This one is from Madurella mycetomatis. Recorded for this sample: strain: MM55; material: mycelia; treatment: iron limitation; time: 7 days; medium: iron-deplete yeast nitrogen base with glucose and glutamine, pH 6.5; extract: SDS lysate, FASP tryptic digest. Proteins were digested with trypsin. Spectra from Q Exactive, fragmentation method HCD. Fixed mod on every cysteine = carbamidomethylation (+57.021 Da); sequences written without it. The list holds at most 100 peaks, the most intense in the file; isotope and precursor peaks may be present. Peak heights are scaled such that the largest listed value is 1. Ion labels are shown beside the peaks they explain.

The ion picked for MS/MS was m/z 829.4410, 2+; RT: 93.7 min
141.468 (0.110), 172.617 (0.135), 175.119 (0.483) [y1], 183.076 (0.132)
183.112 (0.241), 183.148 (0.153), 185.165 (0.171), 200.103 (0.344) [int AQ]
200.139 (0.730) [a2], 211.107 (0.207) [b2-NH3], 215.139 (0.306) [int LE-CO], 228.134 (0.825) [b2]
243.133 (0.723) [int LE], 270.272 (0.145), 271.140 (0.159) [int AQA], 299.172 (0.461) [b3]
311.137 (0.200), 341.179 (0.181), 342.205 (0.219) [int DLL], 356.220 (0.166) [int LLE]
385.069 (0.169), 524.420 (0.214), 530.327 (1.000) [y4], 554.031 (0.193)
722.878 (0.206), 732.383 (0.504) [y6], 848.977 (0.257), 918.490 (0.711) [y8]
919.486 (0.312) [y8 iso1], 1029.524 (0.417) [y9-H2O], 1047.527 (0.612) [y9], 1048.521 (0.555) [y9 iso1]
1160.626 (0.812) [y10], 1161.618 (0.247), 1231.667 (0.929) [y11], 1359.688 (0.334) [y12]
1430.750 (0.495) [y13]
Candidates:
  NLAQALESVSDLLER, 0.99
Modifications: none
Chemical formula: C70H120N20O26
Explained intensity: 80%
Species: Madurella mycetomatis
Observed mass: 1656.867 Da
Stretches of unproven order: N1-L2, S8-V9, S10-D11, L12-E14